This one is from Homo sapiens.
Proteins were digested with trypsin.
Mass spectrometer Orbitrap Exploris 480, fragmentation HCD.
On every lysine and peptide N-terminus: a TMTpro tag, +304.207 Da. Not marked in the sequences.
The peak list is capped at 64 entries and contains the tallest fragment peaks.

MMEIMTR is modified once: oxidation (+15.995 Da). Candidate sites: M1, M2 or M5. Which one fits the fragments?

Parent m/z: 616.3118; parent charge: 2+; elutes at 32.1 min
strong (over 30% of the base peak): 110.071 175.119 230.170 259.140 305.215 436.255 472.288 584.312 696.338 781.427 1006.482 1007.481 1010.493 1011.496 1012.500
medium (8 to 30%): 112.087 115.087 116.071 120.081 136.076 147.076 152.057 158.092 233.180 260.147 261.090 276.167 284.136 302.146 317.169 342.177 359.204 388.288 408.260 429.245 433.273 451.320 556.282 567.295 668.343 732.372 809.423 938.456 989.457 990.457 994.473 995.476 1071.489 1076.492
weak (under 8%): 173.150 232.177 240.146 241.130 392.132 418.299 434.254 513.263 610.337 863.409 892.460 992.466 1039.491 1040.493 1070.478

There is a fit between b2+ at 567.295, b3+ at 696.338 and b4+ at 809.423 and M5, and none between b2+ at 567.295, b3+ at 696.338 and b4+ at 809.423 and M2. M5 fits b1+ at 436.255, b2+ at 567.295 and b3+ at 696.338; the alternative, M1, fails to. MMEIM(+15.99)TR, with M5 as the site.

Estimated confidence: firm, 99%
Matched peaks:
175.119 y1+
696.338 b3+
584.312 precursor-CH4SO++
305.215 tag ion
259.140 y2-NH3+
781.427 a4+
472.288 y4-CH4SO+
436.255 b1+
158.092 y1-NH3+
276.167 y2+
567.295 b2+
809.423 b4+
668.343 a3+
112.087 immonium R-NH3
732.372 y6-CH4SO+
408.260 a1+
359.204 y3-CH4SO+
1040.493 b6-H2O+ isotope
892.460 b5-CH4SO+
1039.491 b6-H2O+